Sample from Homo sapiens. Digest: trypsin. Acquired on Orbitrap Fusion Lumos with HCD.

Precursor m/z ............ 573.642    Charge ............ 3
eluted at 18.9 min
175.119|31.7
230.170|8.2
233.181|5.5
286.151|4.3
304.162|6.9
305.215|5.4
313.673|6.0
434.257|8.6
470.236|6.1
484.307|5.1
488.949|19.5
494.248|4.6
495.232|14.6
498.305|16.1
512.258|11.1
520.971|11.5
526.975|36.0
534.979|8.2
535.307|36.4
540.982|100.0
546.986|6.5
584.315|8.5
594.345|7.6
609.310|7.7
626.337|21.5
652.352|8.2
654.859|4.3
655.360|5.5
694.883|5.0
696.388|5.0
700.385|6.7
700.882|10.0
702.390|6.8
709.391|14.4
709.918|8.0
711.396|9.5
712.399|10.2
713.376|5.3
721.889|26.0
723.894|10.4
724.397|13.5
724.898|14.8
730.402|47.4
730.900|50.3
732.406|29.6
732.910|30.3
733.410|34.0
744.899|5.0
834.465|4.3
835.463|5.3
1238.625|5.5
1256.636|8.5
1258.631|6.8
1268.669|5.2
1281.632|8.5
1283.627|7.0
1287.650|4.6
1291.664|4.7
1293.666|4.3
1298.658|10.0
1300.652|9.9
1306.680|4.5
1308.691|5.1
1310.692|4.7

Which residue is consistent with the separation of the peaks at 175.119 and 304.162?
Subtraction gives 129.043, which matches the residue mass of glutamate (E) (129.043).

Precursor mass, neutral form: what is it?
From (m/z − 1.00728) × 3 we get 1717.904 Da.

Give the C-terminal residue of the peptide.
The residue is arginine (R).

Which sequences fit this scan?
[+304.2071]-EK[+304.2071]EPS[+79.9663]RER (highly likely, 95%)

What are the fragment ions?
175.119	y1
286.151	y2-H2O
304.162	y2
305.215	tag ion
313.673	y5-H3PO4^2
434.257	b1
498.305	b3^2
540.982	p-H3PO4^3
594.345	y7-H3PO4^2
626.337	y5-H3PO4